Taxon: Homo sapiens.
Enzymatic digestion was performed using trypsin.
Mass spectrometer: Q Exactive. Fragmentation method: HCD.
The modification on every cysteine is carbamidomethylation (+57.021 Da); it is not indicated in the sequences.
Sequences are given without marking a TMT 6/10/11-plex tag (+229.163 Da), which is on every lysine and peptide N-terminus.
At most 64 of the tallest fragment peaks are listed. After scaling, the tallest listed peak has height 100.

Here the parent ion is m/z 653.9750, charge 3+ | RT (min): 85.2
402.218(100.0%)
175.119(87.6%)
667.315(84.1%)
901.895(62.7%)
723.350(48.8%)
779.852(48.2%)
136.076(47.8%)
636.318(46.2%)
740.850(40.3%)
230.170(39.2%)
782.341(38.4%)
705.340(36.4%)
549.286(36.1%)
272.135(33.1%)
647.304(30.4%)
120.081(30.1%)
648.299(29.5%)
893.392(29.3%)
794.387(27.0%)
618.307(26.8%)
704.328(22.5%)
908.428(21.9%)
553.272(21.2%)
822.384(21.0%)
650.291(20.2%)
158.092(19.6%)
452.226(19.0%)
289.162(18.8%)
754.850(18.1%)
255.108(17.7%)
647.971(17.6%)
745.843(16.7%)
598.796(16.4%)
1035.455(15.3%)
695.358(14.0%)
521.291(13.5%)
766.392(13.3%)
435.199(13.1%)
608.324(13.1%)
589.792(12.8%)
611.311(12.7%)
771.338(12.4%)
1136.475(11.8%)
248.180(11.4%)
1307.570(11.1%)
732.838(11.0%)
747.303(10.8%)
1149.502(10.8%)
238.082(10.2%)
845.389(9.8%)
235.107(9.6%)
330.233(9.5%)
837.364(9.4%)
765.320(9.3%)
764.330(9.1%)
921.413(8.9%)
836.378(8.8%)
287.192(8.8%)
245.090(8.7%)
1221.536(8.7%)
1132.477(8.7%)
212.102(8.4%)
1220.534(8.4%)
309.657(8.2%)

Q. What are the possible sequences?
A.
1. GDFSSANNRDNTYNR [firm]

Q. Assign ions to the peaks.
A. 402.218: b2+; 175.119: y1+; 667.315: y5+; 723.350: b5+; 779.852: y13++; 136.076: immonium Y; 636.318: b4+; 230.170: intact tag; 782.341: y6+; 705.340: b5-H2O+; 549.286: b3+; 272.135: y2-NH3+; 647.304: b10++; 120.081: immonium F; 648.299: precursor-NH3+++; 794.387: b6+; 618.307: b4-H2O+; 704.328: b11++; 908.428: b7+; 553.272: y4+; 650.291: y5-NH3+; 158.092: y1-NH3+; 452.226: y3+; 289.162: y2+; 754.850: b12++; 647.971: precursor-H2O+++; 745.843: b12-H2O++; 1035.455: y8-NH3+; 695.358: a5+; 521.291: a3+; 766.392: a6+; 435.199: y3-NH3+; 608.324: a4+; 589.792: b9++; 771.338: y13-NH3++; 1307.570: y11-NH3+; 1149.502: y9-NH3+; 235.107: int(FS); 837.364: y14++; 765.320: y6-NH3+; 764.330: y6-H2O+; 921.413: y7-NH3+; 836.378: b13++; 287.192: b1+; 1221.536: y10-NH3+ isotope; 1220.534: y10-NH3+